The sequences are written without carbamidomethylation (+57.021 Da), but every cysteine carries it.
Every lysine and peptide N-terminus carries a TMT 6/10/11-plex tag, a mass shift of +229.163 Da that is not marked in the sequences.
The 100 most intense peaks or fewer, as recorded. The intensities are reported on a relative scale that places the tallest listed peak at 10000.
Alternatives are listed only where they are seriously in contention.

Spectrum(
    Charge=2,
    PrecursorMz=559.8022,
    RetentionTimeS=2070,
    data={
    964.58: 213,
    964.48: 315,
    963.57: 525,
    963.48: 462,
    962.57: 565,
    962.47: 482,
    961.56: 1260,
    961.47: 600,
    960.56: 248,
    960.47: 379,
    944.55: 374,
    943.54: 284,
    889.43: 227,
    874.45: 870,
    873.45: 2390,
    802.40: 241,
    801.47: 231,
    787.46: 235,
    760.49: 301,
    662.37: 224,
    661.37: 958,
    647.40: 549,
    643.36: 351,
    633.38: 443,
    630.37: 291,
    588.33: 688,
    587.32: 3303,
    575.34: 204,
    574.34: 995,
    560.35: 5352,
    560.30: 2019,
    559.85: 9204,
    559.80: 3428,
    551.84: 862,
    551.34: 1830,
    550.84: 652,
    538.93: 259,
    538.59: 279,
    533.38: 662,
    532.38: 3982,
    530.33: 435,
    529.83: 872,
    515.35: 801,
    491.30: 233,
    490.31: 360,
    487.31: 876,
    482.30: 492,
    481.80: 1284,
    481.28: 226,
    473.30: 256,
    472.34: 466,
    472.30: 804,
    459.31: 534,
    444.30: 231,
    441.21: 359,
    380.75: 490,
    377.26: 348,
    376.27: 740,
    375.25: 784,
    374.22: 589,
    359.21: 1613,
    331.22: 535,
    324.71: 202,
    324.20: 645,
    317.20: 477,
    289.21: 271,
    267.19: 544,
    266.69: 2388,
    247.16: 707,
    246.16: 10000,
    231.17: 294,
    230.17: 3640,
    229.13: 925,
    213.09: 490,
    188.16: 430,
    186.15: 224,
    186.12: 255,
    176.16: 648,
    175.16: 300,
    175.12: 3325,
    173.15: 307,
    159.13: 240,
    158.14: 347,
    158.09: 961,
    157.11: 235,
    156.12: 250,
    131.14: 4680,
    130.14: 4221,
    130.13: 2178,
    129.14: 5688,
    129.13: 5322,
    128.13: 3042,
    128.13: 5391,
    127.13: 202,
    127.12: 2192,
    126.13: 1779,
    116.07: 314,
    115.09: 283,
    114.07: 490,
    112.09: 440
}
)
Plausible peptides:
1) SGLSSPDAR (99%)
Modified residues: only the fixed ones; Chemical formula: C43[13C]4H80N13[15N]O17; Theoretical neutral mass: 1117.5930 Da; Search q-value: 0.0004; Protein match: Nuclear factor of activated T-cells, cytoplasmic 2 (Nfatc2, Q60591); Location: 735-743; Neutral mass: 1117.590 Da; Residues whose order the peaks leave open: P6-D7
Annotation: 175.12 (y1); 246.16 (y2); 802.40 (y8); 317.20 (b1); 374.22 (b2); 487.31 (b3); 574.34 (b4); 661.37 (b5); 873.45 (b7); 157.11 (y1-18); 158.09 (y1-17); 229.13 (y2-17); 441.21 (y4-17); 643.36 (b5-18); 289.21 (a1); 459.31 (a3); 633.38 (a5); 559.80 (p(2+)); 112.09 (R-17 immonium); 230.17 (cleaved tag); 126.13 (reporter ion); 127.12 (reporter ion); 127.13 (reporter ion); 128.13 (reporter ion); 128.13 (reporter ion); 129.13 (reporter ion); 129.14 (reporter ion); 130.13 (reporter ion); 130.14 (reporter ion); 131.14 (reporter ion); 231.17 (cleaved tag iso1); 247.16 (y2 iso1); 560.30 (p(2+) iso1); 575.34 (b4 iso1); 662.37 (b5 iso1); 874.45 (b7 iso1)

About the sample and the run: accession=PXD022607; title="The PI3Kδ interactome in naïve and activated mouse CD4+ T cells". The sample material stems from Mus musculus. The sample: material: CD4+ T cell blasts; extract: streptavidin affinity purification; mixed: p110δ-AviTag vs control pull-down, unstimulated vs TCR-stimulated. Peptides were generated by digestion with trypsin. Data were collected with HCD fragmentation on Q Exactive Plus.